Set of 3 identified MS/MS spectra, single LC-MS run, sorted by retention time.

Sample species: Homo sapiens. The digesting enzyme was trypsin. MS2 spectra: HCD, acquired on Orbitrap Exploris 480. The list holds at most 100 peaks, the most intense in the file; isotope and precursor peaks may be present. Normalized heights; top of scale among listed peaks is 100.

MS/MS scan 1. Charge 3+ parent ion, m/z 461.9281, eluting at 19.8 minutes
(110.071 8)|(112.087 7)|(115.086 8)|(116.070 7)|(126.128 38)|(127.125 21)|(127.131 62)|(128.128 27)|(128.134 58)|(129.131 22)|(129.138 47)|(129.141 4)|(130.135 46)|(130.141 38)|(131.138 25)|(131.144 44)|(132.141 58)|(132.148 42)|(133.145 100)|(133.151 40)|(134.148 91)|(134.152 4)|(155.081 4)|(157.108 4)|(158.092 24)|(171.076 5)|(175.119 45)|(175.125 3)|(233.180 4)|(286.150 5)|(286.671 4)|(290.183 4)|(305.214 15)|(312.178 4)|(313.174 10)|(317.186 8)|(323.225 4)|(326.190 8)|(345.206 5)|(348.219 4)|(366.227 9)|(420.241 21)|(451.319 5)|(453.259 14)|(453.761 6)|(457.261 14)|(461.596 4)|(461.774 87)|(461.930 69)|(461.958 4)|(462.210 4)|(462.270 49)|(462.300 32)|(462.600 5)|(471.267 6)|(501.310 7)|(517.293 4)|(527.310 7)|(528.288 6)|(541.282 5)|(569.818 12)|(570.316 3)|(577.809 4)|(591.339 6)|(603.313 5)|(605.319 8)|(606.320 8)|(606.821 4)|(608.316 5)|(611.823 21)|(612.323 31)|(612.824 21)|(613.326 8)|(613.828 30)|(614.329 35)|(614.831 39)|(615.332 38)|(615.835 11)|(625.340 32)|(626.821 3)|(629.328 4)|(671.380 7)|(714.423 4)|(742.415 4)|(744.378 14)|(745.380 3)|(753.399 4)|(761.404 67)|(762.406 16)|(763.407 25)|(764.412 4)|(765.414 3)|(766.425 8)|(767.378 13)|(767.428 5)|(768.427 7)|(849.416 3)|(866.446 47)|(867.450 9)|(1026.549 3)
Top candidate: (tmtpro)-GRP(ox)GAPGPAGAR - probable
Modified residues: a TMTpro tag on the N-terminus and oxidation on P3
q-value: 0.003
Organism: Homo sapiens
Stretches of unproven order: G1-R2, G4-A5, P8-G10
Assignments:
m/z 112.087: immonium R-NH3
m/z 126.128: reporter
m/z 127.125: reporter
m/z 127.131: reporter
m/z 128.128: reporter
m/z 128.134: reporter
m/z 129.131: reporter
m/z 129.138: reporter
m/z 129.141: reporter
m/z 130.135: reporter
m/z 130.141: reporter
m/z 131.138: reporter
m/z 131.144: reporter
m/z 132.141: reporter
m/z 132.148: reporter
m/z 133.145: reporter
m/z 133.151: reporter
m/z 134.148: reporter
m/z 134.152: reporter
m/z 157.108: y1-H2O
m/z 158.092: y1-NH3
m/z 175.119: y1
m/z 286.150: y3-NH3
m/z 305.214: cleaved tag
m/z 313.174: y7++
m/z 420.241: b6-NH3++
m/z 457.261: b7++
m/z 461.930: p+++
m/z 471.267: y5
m/z 501.310: b2-NH3
m/z 528.288: y6
m/z 569.818: b10++
m/z 570.316: b10++ 13C
m/z 608.316: y7-NH3
m/z 625.340: y7
m/z 671.380: b4-NH3
m/z 742.415: b5-NH3
m/z 753.399: y9
m/z 849.416: y10-NH3
m/z 866.446: y10
m/z 867.450: y10 13C

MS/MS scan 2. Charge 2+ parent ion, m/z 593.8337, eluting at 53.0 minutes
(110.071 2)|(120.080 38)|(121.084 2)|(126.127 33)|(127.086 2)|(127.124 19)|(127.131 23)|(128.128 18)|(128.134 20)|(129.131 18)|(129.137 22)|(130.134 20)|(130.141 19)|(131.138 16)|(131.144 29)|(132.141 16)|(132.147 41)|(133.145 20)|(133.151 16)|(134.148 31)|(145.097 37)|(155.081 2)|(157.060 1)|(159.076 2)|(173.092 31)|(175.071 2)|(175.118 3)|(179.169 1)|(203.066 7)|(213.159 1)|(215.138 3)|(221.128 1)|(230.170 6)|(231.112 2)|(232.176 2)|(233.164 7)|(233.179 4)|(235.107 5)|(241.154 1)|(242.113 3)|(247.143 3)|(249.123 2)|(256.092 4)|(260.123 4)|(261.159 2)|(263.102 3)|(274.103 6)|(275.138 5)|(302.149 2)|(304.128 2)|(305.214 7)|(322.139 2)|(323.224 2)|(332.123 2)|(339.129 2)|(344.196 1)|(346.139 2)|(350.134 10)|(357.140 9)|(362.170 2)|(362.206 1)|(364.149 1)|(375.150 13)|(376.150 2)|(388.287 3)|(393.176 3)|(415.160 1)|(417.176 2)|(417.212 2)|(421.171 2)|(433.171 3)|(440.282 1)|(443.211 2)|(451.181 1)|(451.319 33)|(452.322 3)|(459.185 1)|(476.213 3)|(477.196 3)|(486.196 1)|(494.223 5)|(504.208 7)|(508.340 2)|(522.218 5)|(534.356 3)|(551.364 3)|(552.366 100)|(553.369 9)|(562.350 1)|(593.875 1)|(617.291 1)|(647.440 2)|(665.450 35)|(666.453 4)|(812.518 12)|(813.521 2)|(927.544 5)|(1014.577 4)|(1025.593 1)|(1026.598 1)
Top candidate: TASDFITK(tmtpro) - confident
Modified residues: a TMTpro tag on K8
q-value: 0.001
Organism: Homo sapiens
Stretches of unproven order: T1-A2
Assignments:
m/z 120.080: immonium F
m/z 121.084: immonium F 13C
m/z 126.127: reporter
m/z 127.124: reporter
m/z 127.131: reporter
m/z 128.128: reporter
m/z 128.134: reporter
m/z 129.131: reporter
m/z 129.137: reporter
m/z 130.134: reporter
m/z 130.141: reporter
m/z 131.138: reporter
m/z 131.144: reporter
m/z 132.141: reporter
m/z 132.147: reporter
m/z 133.145: reporter
m/z 133.151: reporter
m/z 134.148: reporter
m/z 145.097: a2
m/z 155.081: b2-H2O
m/z 159.076: AS internal
m/z 173.092: b2
m/z 175.071: SD-CO internal
m/z 203.066: SD internal
m/z 215.138: IT internal
m/z 233.164: FI-CO internal
m/z 235.107: DF-CO internal
m/z 242.113: b3-H2O
m/z 256.092: ASD-H2O internal
m/z 260.123: b3
m/z 261.159: FI internal
m/z 263.102: DF internal
m/z 274.103: ASD internal
m/z 305.214: cleaved tag
m/z 332.123: SDF-H2O internal
m/z 344.196: FIT-H2O internal
m/z 350.134: SDF internal
m/z 357.140: b4-H2O
m/z 362.206: FIT internal
m/z 375.150: b4
m/z 376.150: b4 13C
m/z 421.171: ASDF internal
m/z 451.319: y1
m/z 452.322: y1 13C
m/z 494.223: a5
m/z 504.208: b5-H2O
m/z 522.218: b5
m/z 534.356: y2-H2O
m/z 552.366: y2
m/z 553.369: y2 13C
m/z 617.291: b6-H2O
m/z 647.440: y3-H2O
m/z 665.450: y3
m/z 666.453: y3 13C
m/z 812.518: y4
m/z 813.521: y4 13C
m/z 927.544: y5
m/z 1014.577: y6

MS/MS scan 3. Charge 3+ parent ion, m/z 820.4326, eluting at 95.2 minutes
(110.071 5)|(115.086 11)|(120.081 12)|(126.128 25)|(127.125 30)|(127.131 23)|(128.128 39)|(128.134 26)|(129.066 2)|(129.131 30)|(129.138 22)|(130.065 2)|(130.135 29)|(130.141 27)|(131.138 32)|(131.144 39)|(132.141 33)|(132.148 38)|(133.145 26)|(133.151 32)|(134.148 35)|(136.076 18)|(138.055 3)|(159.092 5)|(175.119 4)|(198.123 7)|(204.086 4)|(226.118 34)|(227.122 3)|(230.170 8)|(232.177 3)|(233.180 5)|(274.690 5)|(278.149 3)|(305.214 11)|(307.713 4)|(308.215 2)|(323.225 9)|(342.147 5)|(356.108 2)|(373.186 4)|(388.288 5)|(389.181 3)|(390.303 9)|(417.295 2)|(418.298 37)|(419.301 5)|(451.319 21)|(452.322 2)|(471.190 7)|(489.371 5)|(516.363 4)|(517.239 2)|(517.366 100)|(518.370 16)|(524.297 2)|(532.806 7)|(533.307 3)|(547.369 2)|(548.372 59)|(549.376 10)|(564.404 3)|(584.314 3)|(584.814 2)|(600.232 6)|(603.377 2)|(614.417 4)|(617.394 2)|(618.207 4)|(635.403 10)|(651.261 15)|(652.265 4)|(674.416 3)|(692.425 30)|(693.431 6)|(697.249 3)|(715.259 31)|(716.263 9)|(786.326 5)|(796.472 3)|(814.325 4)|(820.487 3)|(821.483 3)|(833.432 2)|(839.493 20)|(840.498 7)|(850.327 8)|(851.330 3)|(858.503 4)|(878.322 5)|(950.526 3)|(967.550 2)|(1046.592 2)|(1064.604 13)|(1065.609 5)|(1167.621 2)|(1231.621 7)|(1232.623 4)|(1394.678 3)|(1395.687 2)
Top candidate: (tmtpro)-LVPPM(ox)EEDYPQFGSPK(tmtpro) as its M+1 isotope - probable
Modified residues: a TMTpro tag on the N-terminus, oxidation on M5 and a TMTpro tag on K16
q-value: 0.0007
Organism: Homo sapiens
Stretches of unproven order: P4-M5, E6-D8
Assignments:
m/z 120.081: immonium F
m/z 126.128: reporter
m/z 127.125: reporter
m/z 127.131: reporter
m/z 128.128: reporter
m/z 128.134: reporter
m/z 129.131: reporter
m/z 129.138: reporter
m/z 130.135: reporter
m/z 130.141: reporter
m/z 131.138: reporter
m/z 131.144: reporter
m/z 132.141: reporter
m/z 132.148: reporter
m/z 133.145: reporter
m/z 133.151: reporter
m/z 134.148: reporter
m/z 136.076: immonium Y
m/z 198.123: PQ-CO internal
m/z 226.118: PQ internal
m/z 227.122: PQ internal 13C
m/z 274.690: y2++
m/z 305.214: cleaved tag
m/z 342.147: PPM(ox) internal
m/z 373.186: PQF internal
m/z 389.181: YPQ internal
m/z 390.303: a1
m/z 418.298: b1
m/z 419.301: b1 13C
m/z 451.319: y1
m/z 452.322: y1 13C
m/z 471.190: PPM(ox)E internal
m/z 489.371: a2
m/z 517.239: PQFGS internal
m/z 517.366: b2
m/z 518.370: b2 13C
m/z 524.297: y7-NH3++
m/z 532.806: y7++
m/z 533.307: y7++ 13C
m/z 548.372: y2
m/z 549.376: y2 13C
m/z 600.232: PPM(ox)EE internal
m/z 614.417: b3
m/z 617.394: y3-H2O
m/z 618.207: PM(ox)EED internal
m/z 635.403: y3
m/z 674.416: y4-H2O
m/z 692.425: y4
m/z 693.431: y4 13C
m/z 715.259: PPM(ox)EED internal
m/z 716.263: PPM(ox)EED internal 13C
m/z 839.493: y5
m/z 840.498: y5 13C
m/z 858.503: b5
m/z 950.526: y6-NH3
m/z 967.550: y6
m/z 1046.592: y7-H2O
m/z 1064.604: y7
m/z 1065.609: y7 13C
m/z 1167.621: b8-CH4SO
m/z 1231.621: b8
m/z 1232.623: b8 13C
m/z 1394.678: b9
m/z 1395.687: b9 13C